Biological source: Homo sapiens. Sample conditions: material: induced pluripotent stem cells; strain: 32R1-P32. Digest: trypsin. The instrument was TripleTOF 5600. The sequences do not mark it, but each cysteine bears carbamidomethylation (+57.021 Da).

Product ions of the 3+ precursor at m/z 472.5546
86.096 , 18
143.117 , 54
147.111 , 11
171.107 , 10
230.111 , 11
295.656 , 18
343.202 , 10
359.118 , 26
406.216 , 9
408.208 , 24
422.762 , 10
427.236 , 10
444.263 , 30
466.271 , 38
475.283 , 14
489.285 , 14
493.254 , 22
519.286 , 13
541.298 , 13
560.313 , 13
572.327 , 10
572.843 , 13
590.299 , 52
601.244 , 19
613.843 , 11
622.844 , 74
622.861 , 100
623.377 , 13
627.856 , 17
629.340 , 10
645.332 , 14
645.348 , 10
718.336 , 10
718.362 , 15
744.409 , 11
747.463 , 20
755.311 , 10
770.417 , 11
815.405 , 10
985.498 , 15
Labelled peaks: y1+ at 147.11; y4+ at 406.22; y6+ at 590.30; y6++ at 295.66; y8+ at 718.36; y9+ at 815.41; y9++ at 408.21; b3+ at 359.12; b5+ at 601.24; b7+ at 755.31; imm(L/I) at 86.10
ID: DQDLEPGAPSMGAK
Reliability: 99%
Formula: C58H94N16O23S
Precursor error: +1.5 ppm
Bonds covered: 7 of 13
Protein: Bifunctional glutamate/proline--tRNA ligase (EPRS1, P07814)
Residues the ladder does not order: D1-D3, L4-E5, P9-S10, M11-A13